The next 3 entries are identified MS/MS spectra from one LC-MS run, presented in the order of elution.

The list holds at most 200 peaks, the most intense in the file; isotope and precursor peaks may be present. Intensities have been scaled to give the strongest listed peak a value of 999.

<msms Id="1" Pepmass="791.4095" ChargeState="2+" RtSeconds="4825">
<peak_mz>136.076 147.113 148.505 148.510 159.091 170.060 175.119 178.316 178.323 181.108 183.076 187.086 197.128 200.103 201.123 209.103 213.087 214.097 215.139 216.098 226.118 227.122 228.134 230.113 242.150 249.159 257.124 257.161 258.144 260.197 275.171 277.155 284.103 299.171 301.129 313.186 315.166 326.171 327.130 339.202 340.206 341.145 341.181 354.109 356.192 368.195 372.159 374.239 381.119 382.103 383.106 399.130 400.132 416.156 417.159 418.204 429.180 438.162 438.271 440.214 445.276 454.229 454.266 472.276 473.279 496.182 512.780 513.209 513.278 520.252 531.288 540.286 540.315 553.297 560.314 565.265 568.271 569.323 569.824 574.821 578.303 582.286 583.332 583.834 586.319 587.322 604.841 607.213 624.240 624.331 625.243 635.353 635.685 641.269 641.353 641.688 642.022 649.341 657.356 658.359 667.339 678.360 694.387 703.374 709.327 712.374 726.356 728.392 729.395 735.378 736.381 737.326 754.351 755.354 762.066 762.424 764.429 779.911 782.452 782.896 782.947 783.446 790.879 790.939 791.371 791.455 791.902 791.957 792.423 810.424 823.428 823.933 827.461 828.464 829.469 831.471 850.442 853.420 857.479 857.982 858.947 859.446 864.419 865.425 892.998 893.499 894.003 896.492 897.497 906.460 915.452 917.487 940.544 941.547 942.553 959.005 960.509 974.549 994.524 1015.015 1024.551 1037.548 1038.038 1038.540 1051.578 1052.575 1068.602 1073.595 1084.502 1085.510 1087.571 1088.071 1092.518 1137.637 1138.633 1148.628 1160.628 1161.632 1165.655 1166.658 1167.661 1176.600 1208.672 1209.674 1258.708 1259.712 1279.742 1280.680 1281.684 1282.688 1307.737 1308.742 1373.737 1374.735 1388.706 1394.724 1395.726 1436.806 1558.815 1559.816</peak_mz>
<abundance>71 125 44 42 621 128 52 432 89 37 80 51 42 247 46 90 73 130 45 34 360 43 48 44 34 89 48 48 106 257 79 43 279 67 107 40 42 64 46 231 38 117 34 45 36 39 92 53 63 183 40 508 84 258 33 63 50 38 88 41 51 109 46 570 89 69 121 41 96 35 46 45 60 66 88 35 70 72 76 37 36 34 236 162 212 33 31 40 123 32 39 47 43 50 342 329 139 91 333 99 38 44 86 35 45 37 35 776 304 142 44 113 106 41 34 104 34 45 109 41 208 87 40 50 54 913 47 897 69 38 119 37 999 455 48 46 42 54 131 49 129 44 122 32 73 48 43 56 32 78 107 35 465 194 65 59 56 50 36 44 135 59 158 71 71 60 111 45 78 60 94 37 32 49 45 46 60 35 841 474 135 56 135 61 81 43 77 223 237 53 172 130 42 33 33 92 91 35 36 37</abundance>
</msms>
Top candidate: WNDPQIVAANPDLK picked at isotope +1 (99%)
Calculated mass: 1579.7995 Da
Bond coverage: 12 of 13
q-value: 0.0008
Order not fixed by the main ion series: P11-D12
Explained peaks:
| m/z | ion |
|---|---|
| 147.113 | y1 |
| 159.091 | immonium W |
| 213.087 | internal-DP |
| 226.118 | internal-PQ |
| 227.122 | internal-PQ 13C |
| 242.150 | internal-QI |
| 257.124 | internal-AAN |
| 260.197 | y2 |
| 284.103 | b2-NH3 |
| 301.129 | b2 |
| 326.171 | internal-PDL |
| 327.130 | internal-NDP |
| 339.202 | internal-PQI |
| 340.206 | internal-PQI 13C |
| 341.145 | internal-DPQ |
| 356.192 | internal-VAAN |
| 399.130 | b3-NH3 |
| 400.132 | b3-NH3 13C |
| 416.156 | b3 |
| 417.159 | b3 13C |
| 438.271 | internal-PQIV |
| 440.214 | internal-NPDL |
| 454.229 | internal-DPQI |
| 454.266 | y4-H2O |
| 472.276 | y4 |
| 473.279 | y4 13C |
| 496.182 | b4-NH3 |
| 513.209 | b4 |
| 574.821 | y11-NH3^2 |
| 583.332 | y11^2 |
| 583.834 | y11^2 13C |
| 586.319 | y5 |
| 587.322 | y5 13C |
| 624.240 | b5-NH3 |
| 625.243 | b5-NH3 13C |
| 641.269 | b5 |
| 657.356 | y6 |
| 658.359 | y6 13C |
| 726.356 | a6 |
| 728.392 | y7 |
| 729.395 | y7 13C |
| 737.326 | b6-NH3 |
| 754.351 | b6 |
| 755.354 | b6 13C |
| 827.461 | y8 |
| 828.464 | y8 13C |
| 829.469 | y8 13C2 |
| 853.420 | b7 |
| 940.544 | y9 |
| 941.547 | y9 13C |
| 942.553 | y9 13C2 |
| 1051.578 | y10-NH3 |
| 1052.575 | y10-NH3 13C |
| 1068.602 | y10 |
| 1092.518 | b10-NH3 |
| 1148.628 | y11-NH3 |
| 1165.655 | y11 |
| 1166.658 | y11 13C |
| 1167.661 | y11 13C2 |
| 1280.680 | y12 |
| 1281.684 | y12 13C |
| 1282.688 | y12 13C2 |
| 1394.724 | y13 |
| 1395.726 | y13 13C |

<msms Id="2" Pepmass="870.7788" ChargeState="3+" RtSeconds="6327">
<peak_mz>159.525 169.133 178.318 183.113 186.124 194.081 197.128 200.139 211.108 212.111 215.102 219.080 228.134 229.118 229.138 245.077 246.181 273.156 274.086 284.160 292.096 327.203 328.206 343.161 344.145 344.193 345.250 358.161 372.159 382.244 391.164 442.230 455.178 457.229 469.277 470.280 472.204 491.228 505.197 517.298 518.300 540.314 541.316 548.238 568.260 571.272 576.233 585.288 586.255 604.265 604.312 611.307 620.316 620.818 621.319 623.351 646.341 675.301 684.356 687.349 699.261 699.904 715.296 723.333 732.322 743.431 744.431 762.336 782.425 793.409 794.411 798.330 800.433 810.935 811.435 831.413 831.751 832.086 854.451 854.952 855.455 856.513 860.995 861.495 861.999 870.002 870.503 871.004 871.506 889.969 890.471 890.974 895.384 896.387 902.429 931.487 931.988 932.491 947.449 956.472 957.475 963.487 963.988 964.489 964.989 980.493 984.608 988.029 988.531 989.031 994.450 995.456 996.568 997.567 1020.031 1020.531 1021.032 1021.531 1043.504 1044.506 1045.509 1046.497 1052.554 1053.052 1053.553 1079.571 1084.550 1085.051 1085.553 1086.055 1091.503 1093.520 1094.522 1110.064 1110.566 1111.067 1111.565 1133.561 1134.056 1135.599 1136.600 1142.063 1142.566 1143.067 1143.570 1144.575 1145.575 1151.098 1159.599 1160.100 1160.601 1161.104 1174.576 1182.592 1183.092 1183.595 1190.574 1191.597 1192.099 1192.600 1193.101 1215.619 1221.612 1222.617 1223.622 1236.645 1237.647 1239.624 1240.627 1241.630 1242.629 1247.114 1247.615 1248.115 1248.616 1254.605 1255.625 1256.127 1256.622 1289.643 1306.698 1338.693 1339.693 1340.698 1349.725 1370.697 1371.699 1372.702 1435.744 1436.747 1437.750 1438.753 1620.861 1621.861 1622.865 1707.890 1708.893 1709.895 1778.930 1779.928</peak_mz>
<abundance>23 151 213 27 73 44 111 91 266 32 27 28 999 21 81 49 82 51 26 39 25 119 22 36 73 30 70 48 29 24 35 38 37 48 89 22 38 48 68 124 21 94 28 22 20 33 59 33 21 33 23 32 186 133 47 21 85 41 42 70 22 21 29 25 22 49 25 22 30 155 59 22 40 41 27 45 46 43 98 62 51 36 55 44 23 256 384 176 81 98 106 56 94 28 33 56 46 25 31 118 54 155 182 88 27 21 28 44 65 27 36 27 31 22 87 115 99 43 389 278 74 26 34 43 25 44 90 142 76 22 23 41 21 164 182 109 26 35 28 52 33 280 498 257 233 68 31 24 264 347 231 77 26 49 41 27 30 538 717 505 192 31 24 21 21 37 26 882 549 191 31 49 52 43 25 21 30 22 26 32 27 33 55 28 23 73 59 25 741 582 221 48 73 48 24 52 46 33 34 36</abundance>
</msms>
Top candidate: VQVDELM[Oxidation]ASGKPVPVSYFEGDVVK picked at isotope +1 (99%)
Calculated mass: 2608.3095 Da
Bond coverage: 21 of 23
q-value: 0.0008
Order not fixed by the main ion series: G20-D21, V23-K24
Explained peaks:
| m/z | ion |
|---|---|
| 169.133 | internal-PV-CO |
| 186.124 | internal-GK |
| 197.128 | internal-PV |
| 200.139 | a2 |
| 211.108 | b2-NH3 |
| 212.111 | b2-NH3 13C |
| 215.102 | internal-VD |
| 219.080 | internal-M[Oxidation]A |
| 228.134 | b2 |
| 229.138 | b2 13C |
| 245.077 | internal-DE |
| 246.181 | y2 |
| 273.156 | internal-SGK |
| 284.160 | internal-PVS |
| 327.203 | b3 |
| 328.206 | b3 13C |
| 343.161 | internal-QVD |
| 344.145 | internal-VDE |
| 344.193 | internal-ASGK |
| 345.250 | y3 |
| 358.161 | internal-DEL |
| 382.244 | internal-GKPV |
| 442.230 | b4 |
| 457.229 | internal-VDEL |
| 472.204 | internal-QVDE |
| 505.197 | internal-DELM[Oxidation] |
| 517.298 | y5 |
| 518.300 | y5 13C |
| 571.272 | b5 |
| 611.307 | y11-H2O^2 |
| 620.316 | y11^2 |
| 620.818 | y11^2 13C |
| 621.319 | y11^2 13C2 |
| 646.341 | y6 |
| 684.356 | b6 |
| 723.333 | internal-PVSYFE |
| 782.425 | y14^2 |
| 793.409 | y7 |
| 794.411 | y7 13C |
| 810.935 | y15^2 |
| 811.435 | y15^2 13C |
| 854.451 | y16^2 |
| 854.952 | y16^2 13C |
| 855.455 | y16^2 13C2 |
| 889.969 | y17^2 |
| 890.471 | y17^2 13C |
| 890.974 | y17^2 13C2 |
| 902.429 | b8 |
| 931.487 | y18-CH4SO^2 |
| 931.988 | y18-CH4SO^2 13C |
| 932.491 | y18-CH4SO^2 13C2 |
| 956.472 | y8 |
| 957.475 | y8 13C |
| 963.487 | y18^2 |
| 963.988 | y18^2 13C |
| 964.489 | y18^2 13C2 |
| 964.989 | y18^2 13C3 |
| 988.029 | y19-CH4SO^2 |
| 988.531 | y19-CH4SO^2 13C |
| 989.031 | y19-CH4SO^2 13C2 |
| 1020.031 | y19^2 |
| 1020.531 | y19^2 13C |
| 1021.032 | y19^2 13C2 |
| 1021.531 | y19^2 13C3 |
| 1043.504 | y9 |
| 1044.506 | y9 13C |
| 1045.509 | y9 13C2 |
| 1052.554 | y20-CH4SO^2 |
| 1053.052 | y20-CH4SO^2 13C |
| 1053.553 | y20-CH4SO^2 13C2 |
| 1084.550 | y20^2 |
| 1085.051 | y20^2 13C |
| 1085.553 | y20^2 13C2 |
| 1086.055 | y20^2 13C3 |
| 1110.064 | y21-CH4SO^2 |
| 1110.566 | y21-CH4SO^2 13C |
| 1111.067 | y21-CH4SO^2 13C2 |
| 1111.565 | y21-CH4SO^2 13C3 |
| 1133.561 | y21-NH3^2 |
| 1134.056 | y21-NH3^2 13C |
| 1142.063 | y21^2 |
| 1142.566 | y10 |
| 1143.570 | y10 13C |
| 1144.575 | y10 13C2 |
| 1145.575 | y10 13C3 |
| 1159.599 | y22-CH4SO^2 |
| 1160.100 | y22-CH4SO^2 13C |
| 1160.601 | y22-CH4SO^2 13C2 |
| 1161.104 | y22-CH4SO^2 13C3 |
| 1174.576 | b11 |
| 1191.597 | y22^2 |
| 1192.099 | y22^2 13C |
| 1192.600 | y22^2 13C2 |
| 1193.101 | y22^2 13C3 |
| 1221.612 | y11-H2O |
| 1222.617 | y11-H2O 13C |
| 1223.622 | y23-CH4SO^2 |
| 1239.624 | y11 |
| 1240.627 | y11 13C |
| 1241.630 | y11 13C2 |
| 1242.629 | y11 13C3 |
| 1247.114 | y23-NH3^2 |
| 1247.615 | y23-NH3^2 13C |
| 1248.115 | y23-NH3^2 13C2 |
| 1248.616 | y23-NH3^2 13C3 |
| 1254.605 | b12-NH3 |
| 1255.625 | y23^2 |
| 1256.127 | y23^2 13C |
| 1256.622 | y23^2 13C2 |
| 1306.698 | b13-CH4SO |
| 1338.693 | y12 |
| 1339.693 | y12 13C |
| 1340.698 | y12 13C2 |
| 1370.697 | b13 |
| 1371.699 | b13 13C |
| 1372.702 | b13 13C2 |
| 1435.744 | y13 |
| 1436.747 | y13 13C |
| 1437.750 | y13 13C2 |
| 1438.753 | y13 13C3 |
| 1620.861 | y15 |
| 1621.861 | y15 13C |
| 1622.865 | y15 13C2 |
| 1707.890 | y16 |
| 1708.893 | y16 13C |
| 1709.895 | y16 13C2 |
| 1778.930 | y17 |
| 1779.928 | y17 13C |

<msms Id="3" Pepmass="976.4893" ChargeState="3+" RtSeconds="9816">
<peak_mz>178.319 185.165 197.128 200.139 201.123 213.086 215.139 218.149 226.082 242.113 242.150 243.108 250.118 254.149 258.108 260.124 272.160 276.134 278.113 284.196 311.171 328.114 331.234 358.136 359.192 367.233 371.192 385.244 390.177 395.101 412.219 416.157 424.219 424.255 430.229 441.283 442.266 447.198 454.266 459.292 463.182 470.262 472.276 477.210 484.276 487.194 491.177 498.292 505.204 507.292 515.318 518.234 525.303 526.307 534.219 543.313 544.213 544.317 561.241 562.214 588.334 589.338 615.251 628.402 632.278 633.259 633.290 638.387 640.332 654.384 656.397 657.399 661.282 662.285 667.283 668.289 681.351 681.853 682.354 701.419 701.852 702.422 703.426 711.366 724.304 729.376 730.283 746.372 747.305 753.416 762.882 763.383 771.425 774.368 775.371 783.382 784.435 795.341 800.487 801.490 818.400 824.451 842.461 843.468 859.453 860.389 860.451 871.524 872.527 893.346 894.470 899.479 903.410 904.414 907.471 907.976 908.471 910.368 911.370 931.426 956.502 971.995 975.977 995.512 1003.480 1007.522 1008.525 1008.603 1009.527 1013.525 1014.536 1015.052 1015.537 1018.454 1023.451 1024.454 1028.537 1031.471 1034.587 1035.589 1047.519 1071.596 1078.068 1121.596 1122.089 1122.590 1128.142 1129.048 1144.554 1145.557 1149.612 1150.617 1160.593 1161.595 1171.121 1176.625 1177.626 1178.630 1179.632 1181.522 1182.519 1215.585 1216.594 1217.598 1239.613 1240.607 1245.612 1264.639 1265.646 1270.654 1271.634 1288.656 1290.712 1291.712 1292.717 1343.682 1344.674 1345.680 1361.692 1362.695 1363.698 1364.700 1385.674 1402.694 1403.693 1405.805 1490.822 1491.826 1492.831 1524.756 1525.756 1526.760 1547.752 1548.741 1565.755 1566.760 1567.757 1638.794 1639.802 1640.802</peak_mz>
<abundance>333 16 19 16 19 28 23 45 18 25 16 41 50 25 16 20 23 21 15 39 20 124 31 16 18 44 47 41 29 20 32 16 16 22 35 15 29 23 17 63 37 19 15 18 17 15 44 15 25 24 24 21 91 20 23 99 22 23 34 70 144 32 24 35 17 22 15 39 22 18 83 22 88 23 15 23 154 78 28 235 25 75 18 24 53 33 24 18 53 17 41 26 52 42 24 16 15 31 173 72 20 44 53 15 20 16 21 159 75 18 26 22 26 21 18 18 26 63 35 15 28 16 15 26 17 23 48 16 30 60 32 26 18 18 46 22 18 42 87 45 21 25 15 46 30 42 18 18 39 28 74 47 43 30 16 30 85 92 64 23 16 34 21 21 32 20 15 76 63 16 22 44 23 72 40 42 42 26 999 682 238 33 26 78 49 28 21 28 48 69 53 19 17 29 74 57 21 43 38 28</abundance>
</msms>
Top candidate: LGLTSAIDAGGGFQNYPDDYAVIEQLAK picked at isotope +1 (99%)
Calculated mass: 2925.4396 Da
Bond coverage: 24 of 27
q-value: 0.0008
Order not fixed by the main ion series: L1-L3, A27-K28
Explained peaks:
| m/z | ion |
|---|---|
| 197.128 | internal-LT-H2O |
| 200.139 | y2-H2O |
| 201.123 | y2-NH3 |
| 213.086 | internal-PD |
| 215.139 | internal-LT |
| 218.149 | y2 |
| 242.113 | internal-TSA-H2O |
| 242.150 | internal-QL |
| 243.108 | internal-QN |
| 250.118 | internal-NY-CO |
| 254.149 | internal-GLT-H2O |
| 258.108 | internal-EQ |
| 260.124 | internal-TSA |
| 272.160 | internal-GLT |
| 276.134 | internal-FQ |
| 278.113 | internal-NY |
| 284.196 | b3 |
| 328.114 | internal-PDD |
| 331.234 | y3 |
| 359.192 | internal-GLTS |
| 367.233 | b4-H2O |
| 371.192 | internal-IEQ |
| 385.244 | b4 |
| 390.177 | internal-FQN |
| 441.283 | y4-H2O |
| 442.266 | y4-NH3 |
| 447.198 | internal-GFQN |
| 454.266 | b5-H2O |
| 459.292 | y4 |
| 470.262 | internal-VIEQ |
| 472.276 | b5 |
| 484.276 | internal-IEQL |
| 491.177 | internal-YPDD |
| 515.318 | a6 |
| 525.303 | b6-H2O |
| 526.307 | b6-H2O 13C |
| 543.313 | b6 |
| 544.317 | b6 13C |
| 562.214 | internal-PDDYA |
| 588.334 | y5 |
| 589.338 | y5 13C |
| 628.402 | a7 |
| 638.387 | b7-H2O |
| 656.397 | b7 |
| 657.399 | b7 13C |
| 661.282 | internal-PDDYAV |
| 662.285 | internal-PDDYAV 13C |
| 681.351 | y12^2 |
| 681.853 | y12^2 13C |
| 682.354 | y12^2 13C2 |
| 701.419 | y6 |
| 702.422 | y6 13C |
| 703.426 | y6 13C2 |
| 753.416 | b8-H2O |
| 762.882 | y13^2 |
| 763.383 | y13^2 13C |
| 771.425 | b8 |
| 800.487 | y7 |
| 801.490 | y7 13C |
| 824.451 | b9-H2O |
| 842.461 | b9 |
| 843.468 | b9 13C |
| 871.524 | y8 |
| 872.527 | y8 13C |
| 899.479 | b10 |
| 956.502 | b11 |
| 995.512 | b12-H2O |
| 1013.525 | b12 |
| 1014.536 | b12 13C |
| 1015.537 | b12 13C2 |
| 1034.587 | y9 |
| 1035.589 | y9 13C |
| 1149.612 | y10 |
| 1150.617 | y10 13C |
| 1160.593 | b13 |
| 1161.595 | b13 13C |
| 1264.639 | y11 |
| 1265.646 | y11 13C |
| 1271.634 | b14-NH3 |
| 1288.656 | b14 |
| 1343.682 | y12-H2O |
| 1344.674 | y12-NH3 |
| 1345.680 | y12-NH3 13C |
| 1361.692 | y12 |
| 1362.695 | y12 13C |
| 1363.698 | y12 13C2 |
| 1364.700 | y12 13C3 |
| 1385.674 | b15-NH3 |
| 1402.694 | b15 |
| 1403.693 | b15 13C |
| 1524.756 | y13 |
| 1525.756 | y13 13C |
| 1526.760 | y13 13C2 |
| 1547.752 | b16-H2O |
| 1548.741 | b16-NH3 |
| 1565.755 | b16 |
| 1566.760 | b16 13C |
| 1567.757 | b16 13C2 |
| 1638.794 | y14 |
| 1639.802 | y14 13C |
| 1640.802 | y14 13C2 |

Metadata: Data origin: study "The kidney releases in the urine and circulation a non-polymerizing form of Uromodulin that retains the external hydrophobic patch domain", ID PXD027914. The peptides result from digestion with trypsin. Fragmentation | HCD.